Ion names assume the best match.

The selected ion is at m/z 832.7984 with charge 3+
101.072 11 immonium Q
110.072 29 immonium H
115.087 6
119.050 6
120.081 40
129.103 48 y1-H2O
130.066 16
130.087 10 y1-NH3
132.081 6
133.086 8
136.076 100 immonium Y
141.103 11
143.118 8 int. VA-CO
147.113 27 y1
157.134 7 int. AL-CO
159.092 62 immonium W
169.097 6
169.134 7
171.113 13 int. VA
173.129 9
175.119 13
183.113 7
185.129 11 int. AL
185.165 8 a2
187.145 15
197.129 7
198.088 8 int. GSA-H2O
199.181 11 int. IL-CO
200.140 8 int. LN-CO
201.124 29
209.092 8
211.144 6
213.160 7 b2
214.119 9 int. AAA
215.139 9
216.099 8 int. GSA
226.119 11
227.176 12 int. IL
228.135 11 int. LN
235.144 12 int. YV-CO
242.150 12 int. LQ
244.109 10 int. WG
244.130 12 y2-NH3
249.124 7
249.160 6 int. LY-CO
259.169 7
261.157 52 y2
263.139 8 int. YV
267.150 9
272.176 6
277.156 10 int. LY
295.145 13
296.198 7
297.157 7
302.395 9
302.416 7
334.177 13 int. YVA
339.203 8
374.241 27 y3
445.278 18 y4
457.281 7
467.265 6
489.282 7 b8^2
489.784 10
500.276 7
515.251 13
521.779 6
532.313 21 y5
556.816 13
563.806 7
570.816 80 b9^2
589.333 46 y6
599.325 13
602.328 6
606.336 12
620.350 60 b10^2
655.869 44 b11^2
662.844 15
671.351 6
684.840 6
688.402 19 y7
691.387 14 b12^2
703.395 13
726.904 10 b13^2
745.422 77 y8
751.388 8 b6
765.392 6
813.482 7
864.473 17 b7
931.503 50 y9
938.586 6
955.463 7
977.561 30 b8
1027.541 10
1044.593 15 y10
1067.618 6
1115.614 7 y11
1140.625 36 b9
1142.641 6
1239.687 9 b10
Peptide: VLQHSWILYVAAALWGVGSALNK - 0.99
Calculated monoisotopic mass: 2495.3689 Da; Intensity explained: 70%; Order not shown by the fragments: V1-L2, Q3-W6

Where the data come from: The sample was prepared from Homo sapiens. The sample: strain: U2OS; material: cells; treatment: MG132 (proteasome inhibitor); dose: 10 µM; time: 4 h; medium: DMEM with 10% fetal bovine serum; extract: diGly (K-ε-GG) antibody enrichment; fraction: pool P2. The proteins underwent trypsin digestion. Note that the data were acquired on Q Exactive with HCD fragmentation.